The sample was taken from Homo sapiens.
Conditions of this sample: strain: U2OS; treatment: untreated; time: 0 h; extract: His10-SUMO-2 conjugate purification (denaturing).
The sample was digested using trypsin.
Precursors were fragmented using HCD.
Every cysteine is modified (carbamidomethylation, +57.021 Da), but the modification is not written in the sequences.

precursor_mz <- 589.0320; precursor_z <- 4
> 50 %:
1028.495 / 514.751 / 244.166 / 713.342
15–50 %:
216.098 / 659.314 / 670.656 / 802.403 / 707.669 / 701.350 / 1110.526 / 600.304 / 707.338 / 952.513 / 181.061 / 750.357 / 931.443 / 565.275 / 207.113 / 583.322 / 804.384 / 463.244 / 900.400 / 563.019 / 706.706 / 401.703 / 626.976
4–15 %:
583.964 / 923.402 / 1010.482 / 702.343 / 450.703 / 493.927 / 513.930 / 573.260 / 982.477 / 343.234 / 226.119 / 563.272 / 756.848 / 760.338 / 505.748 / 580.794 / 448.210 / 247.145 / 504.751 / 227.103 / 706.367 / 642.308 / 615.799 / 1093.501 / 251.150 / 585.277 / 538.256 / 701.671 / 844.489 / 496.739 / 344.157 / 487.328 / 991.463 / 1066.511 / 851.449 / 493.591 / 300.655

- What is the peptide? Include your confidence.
  #1 SQQMERYLSTTPETTHCRK | 0.99

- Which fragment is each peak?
  463.24 y3
600.30 y4
300.66 y4^2+
701.35 y5
802.40 y6
401.70 y6^2+
931.44 y7
1028.50 y8
514.75 y8^2+
565.28 y9^2+
615.80 y10^2+
659.31 y11^2+
583.96 y14^3+
626.98 y15^3+
670.66 y16^3+
713.34 y17^3+
216.10 b2
344.16 b3
760.34 b6
923.40 b7
1010.48 y8-H2O
505.75 y8-H2O^2+
707.34 y12-NH3^2+
227.10 internal-PE

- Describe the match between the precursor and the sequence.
  Since the calculated m/z is 589.0310, the error works out to +1.6 ppm.

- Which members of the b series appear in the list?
  b2, b3, b6 and b7.

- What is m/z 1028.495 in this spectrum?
  m/z 1028.495 is due to y8, that is, the last 8 residues (PETTHCRK), charge 1+.